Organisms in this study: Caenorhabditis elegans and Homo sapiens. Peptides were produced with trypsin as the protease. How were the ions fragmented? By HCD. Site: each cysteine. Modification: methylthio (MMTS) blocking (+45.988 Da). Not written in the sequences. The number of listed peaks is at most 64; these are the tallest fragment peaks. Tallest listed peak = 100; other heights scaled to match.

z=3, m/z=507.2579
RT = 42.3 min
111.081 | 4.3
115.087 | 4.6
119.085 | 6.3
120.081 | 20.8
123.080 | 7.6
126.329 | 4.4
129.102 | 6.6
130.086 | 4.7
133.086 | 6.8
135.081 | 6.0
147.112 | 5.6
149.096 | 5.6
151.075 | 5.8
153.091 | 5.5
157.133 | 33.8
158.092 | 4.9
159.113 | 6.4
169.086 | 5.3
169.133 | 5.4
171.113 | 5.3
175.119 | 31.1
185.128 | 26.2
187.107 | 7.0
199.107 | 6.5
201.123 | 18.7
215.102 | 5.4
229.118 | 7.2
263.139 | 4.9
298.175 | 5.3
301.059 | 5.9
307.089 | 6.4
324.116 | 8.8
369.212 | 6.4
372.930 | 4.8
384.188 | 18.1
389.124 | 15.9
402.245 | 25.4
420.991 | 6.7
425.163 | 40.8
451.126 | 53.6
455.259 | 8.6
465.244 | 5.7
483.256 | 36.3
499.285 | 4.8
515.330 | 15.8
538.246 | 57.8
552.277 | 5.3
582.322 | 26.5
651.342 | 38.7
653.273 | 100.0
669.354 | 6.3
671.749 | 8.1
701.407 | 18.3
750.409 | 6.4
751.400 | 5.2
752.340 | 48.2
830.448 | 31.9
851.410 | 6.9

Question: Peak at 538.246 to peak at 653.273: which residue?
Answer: With a residue mass of 115.027, aspartate (D) matches the gap of 115.027.

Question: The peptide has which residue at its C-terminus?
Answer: The residue is arginine (R).

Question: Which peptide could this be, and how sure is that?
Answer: VPTANVSVVDLTCR
Certainty: 98%
Not ruled out: none found

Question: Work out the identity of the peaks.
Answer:
ion	m/z
y1-NH3	158.092
internal VS-CO	159.113
a2	169.133
internal PT-CO	171.113
y1	175.119
internal VS	187.107
internal PT	199.107
internal DL-CO	201.123
internal VD	215.102
internal DL	229.118
b3	298.175
y2-NH3	307.089
y2	324.116
b4	369.212
internal PTAN	384.188
y3	425.163
a5	455.259
b5-H2O	465.244
b5	483.256
y4	538.246
b6	582.322
b7-H2O	651.342
y5	653.273
b7	669.354
b8-H2O	750.409
b8-NH3	751.400
y6	752.340
y7	851.410

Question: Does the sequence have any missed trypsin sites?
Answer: The peptide contains none.